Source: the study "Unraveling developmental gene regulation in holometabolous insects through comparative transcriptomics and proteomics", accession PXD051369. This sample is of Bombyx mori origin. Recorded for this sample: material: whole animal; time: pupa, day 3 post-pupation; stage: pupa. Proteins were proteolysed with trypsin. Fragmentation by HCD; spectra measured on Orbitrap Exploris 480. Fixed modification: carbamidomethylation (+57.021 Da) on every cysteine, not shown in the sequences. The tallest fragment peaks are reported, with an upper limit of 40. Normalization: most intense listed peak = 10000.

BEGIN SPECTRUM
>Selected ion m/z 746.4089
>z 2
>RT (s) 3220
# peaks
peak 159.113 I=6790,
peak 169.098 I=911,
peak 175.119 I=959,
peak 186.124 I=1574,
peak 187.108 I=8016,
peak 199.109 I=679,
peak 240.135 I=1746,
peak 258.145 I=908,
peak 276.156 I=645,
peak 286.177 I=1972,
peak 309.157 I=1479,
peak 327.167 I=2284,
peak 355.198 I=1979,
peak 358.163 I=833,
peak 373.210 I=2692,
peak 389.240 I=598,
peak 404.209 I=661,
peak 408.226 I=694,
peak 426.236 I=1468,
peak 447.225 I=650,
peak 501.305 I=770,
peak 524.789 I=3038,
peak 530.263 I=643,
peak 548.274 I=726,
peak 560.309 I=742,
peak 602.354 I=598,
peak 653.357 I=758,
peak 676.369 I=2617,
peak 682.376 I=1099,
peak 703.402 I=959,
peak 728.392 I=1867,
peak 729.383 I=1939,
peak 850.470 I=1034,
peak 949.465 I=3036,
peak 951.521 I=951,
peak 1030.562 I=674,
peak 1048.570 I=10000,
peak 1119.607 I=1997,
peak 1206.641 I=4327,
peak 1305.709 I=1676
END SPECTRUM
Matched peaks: y9 1048.570; b2 187.108; a2 159.113; y11 1206.641; y9(2+) 524.789; b4 373.210; internal PTFTTK 676.369; b11 1119.607; b4-H2O 355.198; b3 286.177; y12 1305.709; b5-H2O 426.236; y7 850.470; y6 703.402; y8 951.521; b2-H2O 169.098; y2-H2O 258.145; y4 501.305; y12(2+) 653.357; b11(2+) 560.309; internal PTFTT 548.274; internal PT 199.109; y9-H2O 1030.562; internal PTFT 447.225; y2 276.156; y5 602.354
Peptide: SVVSAPTFTTKPEK
Probability correct: 99%
Theoretical neutral mass: 1490.7981 Da | Precursor mass error: +3.5 ppm | Precursor neutral mass: 1490.803 Da